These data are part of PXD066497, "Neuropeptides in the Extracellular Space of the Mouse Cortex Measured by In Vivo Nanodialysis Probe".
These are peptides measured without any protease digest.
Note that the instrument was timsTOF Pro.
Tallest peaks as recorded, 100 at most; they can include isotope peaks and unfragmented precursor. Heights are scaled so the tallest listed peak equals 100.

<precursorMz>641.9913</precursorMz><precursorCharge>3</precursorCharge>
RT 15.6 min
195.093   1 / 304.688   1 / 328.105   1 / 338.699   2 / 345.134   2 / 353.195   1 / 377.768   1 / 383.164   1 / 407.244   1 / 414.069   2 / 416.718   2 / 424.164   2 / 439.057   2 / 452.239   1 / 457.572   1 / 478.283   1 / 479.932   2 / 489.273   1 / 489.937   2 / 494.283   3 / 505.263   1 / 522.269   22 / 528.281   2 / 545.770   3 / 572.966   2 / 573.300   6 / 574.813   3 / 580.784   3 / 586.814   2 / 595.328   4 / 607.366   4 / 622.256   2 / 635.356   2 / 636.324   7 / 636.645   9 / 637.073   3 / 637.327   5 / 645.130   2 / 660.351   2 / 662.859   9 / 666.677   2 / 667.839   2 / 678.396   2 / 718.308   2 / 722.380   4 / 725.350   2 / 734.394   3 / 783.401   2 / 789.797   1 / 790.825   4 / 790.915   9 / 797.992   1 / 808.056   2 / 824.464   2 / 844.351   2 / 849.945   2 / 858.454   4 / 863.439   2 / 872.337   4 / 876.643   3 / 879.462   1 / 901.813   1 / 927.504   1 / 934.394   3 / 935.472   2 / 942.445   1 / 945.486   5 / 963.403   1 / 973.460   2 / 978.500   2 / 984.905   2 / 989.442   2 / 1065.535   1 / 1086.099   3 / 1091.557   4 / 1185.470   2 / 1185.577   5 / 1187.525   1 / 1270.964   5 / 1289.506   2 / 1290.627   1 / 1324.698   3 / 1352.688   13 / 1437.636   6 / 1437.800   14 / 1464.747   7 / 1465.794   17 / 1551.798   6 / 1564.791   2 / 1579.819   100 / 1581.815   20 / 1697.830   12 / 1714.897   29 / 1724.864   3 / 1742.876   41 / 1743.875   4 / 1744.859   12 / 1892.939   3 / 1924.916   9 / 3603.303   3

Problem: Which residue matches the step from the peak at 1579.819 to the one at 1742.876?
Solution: A difference of 163.057 is observed; it matches tyrosine (Y), residue mass 163.063.

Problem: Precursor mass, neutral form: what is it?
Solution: 1922.952 Da, from (m/z − 1.00728) × 3.

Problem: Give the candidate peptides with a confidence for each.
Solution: DRLHISPDRVYINYY (prob. 0.95)

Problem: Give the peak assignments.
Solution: 345.134 -> y2, 407.244 -> RLH internal, 522.269 -> b4, 586.814 -> b10-NH3²⁺, 595.328 -> b10²⁺, 635.356 -> b5, 636.324 -> parent-NH3³⁺, 667.839 -> b11-H2O²⁺, 718.308 -> y5-NH3, 722.380 -> b6, 863.439 -> b14-NH3²⁺, 973.460 -> y7-NH3, 1185.577 -> y9-NH3, 1324.698 -> a11, 1352.688 -> b11, 1465.794 -> b12, 1579.819 -> b13, 1724.864 -> b14-H2O, 1742.876 -> b14, 1743.875 -> b14 iso1

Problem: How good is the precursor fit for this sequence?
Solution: By calculation the m/z is 641.9952, which means an error of -6.1 ppm.

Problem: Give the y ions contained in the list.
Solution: y2.

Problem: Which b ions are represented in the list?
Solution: b4, b5, b6, b10, b11, b12, b13 and b14.

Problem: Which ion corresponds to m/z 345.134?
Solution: The annotation at m/z 345.134 is y2, which stands for the last 2 residues (YY), charge 1+.